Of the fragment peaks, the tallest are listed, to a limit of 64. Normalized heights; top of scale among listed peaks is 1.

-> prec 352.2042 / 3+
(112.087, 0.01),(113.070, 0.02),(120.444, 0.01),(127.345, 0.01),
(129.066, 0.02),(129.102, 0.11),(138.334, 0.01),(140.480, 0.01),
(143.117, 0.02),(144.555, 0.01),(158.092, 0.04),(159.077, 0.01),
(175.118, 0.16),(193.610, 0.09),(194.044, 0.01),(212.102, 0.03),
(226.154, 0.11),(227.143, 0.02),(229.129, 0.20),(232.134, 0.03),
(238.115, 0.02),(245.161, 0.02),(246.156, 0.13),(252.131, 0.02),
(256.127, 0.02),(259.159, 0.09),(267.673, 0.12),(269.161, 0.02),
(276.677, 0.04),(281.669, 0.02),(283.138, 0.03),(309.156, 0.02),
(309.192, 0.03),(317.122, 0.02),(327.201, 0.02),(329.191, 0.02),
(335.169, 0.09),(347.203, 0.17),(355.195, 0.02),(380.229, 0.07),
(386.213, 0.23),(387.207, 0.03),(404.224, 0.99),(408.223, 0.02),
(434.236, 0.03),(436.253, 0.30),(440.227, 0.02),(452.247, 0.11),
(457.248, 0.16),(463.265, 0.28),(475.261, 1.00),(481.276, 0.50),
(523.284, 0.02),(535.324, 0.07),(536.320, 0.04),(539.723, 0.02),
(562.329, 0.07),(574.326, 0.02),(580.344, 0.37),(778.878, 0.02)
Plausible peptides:
1. KPPGTVAGTAR 99%
PTMs: none
Elemental formula: C45H79N15O14
Calculated mass: 1053.5931 Da
Precursor error: -2.2 ppm
Matched intensity: 78%
Bond coverage: 8 of 10
Protein: Menin (MEN1, O00255)
Residues: 517-527
Order not fixed by the main ion series: K1-P2, P3-G4
Matched peaks:
112.087 R-NH3 immonium
129.066 int AG
158.092 y1-NH3
159.077 int GT
175.118 y1
193.610 y4-H2O²⁺
226.154 b2
229.129 y2-NH3
232.134 b5-H2O²⁺
246.156 y2
252.131 int PPG
256.127 int PGT
281.669 b6-H2O²⁺
329.191 y3-H2O
347.203 y3
355.195 int PGTV
380.229 b4
386.213 y4-H2O
404.224 y4
452.247 int PPGTV
457.248 y5-H2O
463.265 b5-H2O
475.261 y5
481.276 b5
523.284 int PPGTVA
562.329 b6-H2O
574.326 y6
580.344 b6

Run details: The sample under study is from Homo sapiens. The proteins underwent trypsin digestion. The fragmentation method was HCD.